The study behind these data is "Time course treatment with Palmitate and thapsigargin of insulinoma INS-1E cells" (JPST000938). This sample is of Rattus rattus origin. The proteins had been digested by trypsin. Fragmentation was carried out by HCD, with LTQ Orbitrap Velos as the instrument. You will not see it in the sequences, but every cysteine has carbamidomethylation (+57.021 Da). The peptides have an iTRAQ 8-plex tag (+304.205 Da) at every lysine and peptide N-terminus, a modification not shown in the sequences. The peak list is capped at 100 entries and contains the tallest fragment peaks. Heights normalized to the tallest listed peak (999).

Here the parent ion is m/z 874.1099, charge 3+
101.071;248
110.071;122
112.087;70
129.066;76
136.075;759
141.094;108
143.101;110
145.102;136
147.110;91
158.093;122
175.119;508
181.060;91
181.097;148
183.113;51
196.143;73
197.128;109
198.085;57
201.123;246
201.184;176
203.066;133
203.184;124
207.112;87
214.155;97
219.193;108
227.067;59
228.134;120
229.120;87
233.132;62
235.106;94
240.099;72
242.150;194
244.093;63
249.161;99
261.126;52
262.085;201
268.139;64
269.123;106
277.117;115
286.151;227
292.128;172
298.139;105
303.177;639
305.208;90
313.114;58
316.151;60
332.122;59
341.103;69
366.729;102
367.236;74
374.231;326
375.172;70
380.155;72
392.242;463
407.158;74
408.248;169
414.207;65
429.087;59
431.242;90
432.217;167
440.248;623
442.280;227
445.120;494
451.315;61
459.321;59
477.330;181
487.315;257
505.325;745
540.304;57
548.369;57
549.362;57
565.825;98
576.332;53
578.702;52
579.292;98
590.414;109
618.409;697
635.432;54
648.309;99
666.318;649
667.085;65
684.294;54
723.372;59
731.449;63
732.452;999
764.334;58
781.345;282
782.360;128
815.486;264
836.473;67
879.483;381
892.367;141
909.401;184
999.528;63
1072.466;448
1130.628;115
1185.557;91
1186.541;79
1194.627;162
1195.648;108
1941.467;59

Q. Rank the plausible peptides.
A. SLLNM[Oxidation]LSDLQIYQDSFEQR
Probability: 99%

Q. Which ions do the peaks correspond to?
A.
b4: 732.45
imm. Y: 136.08
b2: 505.33
b3: 618.41
y5: 666.32
y2: 303.18
y1: 175.12
b1: 392.24
y8: 1072.47
b5: 879.48
y6: 781.35
b5-64: 815.49
b2-18: 487.32
imm. Q: 101.07
int(LS): 201.12
y2-17: 286.15
int(NM[Oxidation]): 262.09
int(LQ): 242.15
y7: 909.40
a2: 477.33
int(YQ): 292.13
y3: 432.22
b8: 1194.63
y7-17: 892.37
int(SD): 203.07
y6 isotope: 782.36
y1-17: 158.09
int(LN): 228.13
b8-64: 1130.63
int(FE): 277.12
a3: 590.41
b8 isotope: 1195.65
int(LSD-18): 298.14
y5-18: 648.31
y4: 579.29
int(LQ-28): 214.16
int(SF): 235.11
y9: 1185.56
whole tag: 305.21
int(SF-28): 207.11
int(DL): 229.12
y9 isotope: 1186.54
int(YQD): 407.16
imm. R-17: 112.09
int(LNM[Oxidation]): 375.17
y3-18: 414.21
int(QD): 244.09
int(M[Oxidation]L-28): 233.13
int(LSD): 316.15
int(M[Oxidation]L): 261.13
int(LS-18): 183.11

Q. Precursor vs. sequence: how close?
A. m/z calculated: 874.1125. Resulting error: -3.0 ppm.

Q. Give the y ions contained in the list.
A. y1, y2, y3, y4, y5, y6, y7, y8 and y9.

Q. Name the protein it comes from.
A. Cullin-4B (Cul4b, A6JMK5, Rattus norvegicus), residues 428 to 446.